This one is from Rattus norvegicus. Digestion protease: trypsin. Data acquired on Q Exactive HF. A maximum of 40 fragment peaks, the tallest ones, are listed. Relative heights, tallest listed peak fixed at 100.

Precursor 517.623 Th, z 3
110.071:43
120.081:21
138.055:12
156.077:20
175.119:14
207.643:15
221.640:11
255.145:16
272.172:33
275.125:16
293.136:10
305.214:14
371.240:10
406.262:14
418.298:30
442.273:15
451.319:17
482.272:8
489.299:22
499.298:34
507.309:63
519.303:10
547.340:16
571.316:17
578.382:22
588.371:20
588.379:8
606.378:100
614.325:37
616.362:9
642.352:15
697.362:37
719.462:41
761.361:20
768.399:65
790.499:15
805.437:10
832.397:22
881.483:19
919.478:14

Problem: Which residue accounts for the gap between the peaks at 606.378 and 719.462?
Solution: Subtraction gives 113.084, which matches the residue mass of leucine or isoleucine (L/I) (113.084).

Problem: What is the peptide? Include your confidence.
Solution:
  [+304.2071]-TTVLAM[+15.9949]DQVPR, confident, 99%

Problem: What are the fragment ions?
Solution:
175.119: y1
255.145: y2-NH3
272.172: y2
305.214: tag ion
371.240: y3
406.262: b1
482.272: y4-NH3
489.299: b2-H2O
499.298: y4
507.309: b2
578.382: a3
588.371: b3-H2O
606.378: b3
614.325: y5
697.362: y6-CH4SO
719.462: b4
761.361: y6
768.399: y7-CH4SO
790.499: b5
832.397: y7
881.483: y8-CH4SO

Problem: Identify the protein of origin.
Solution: proton-translocating NAD(P)(+) transhydrogenase (Nnt, A0A8I6A0P0), residues 227 to 237.

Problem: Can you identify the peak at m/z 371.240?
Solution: That peak, m/z 371.240, is y3: the last 3 residues (VPR), charge 1+.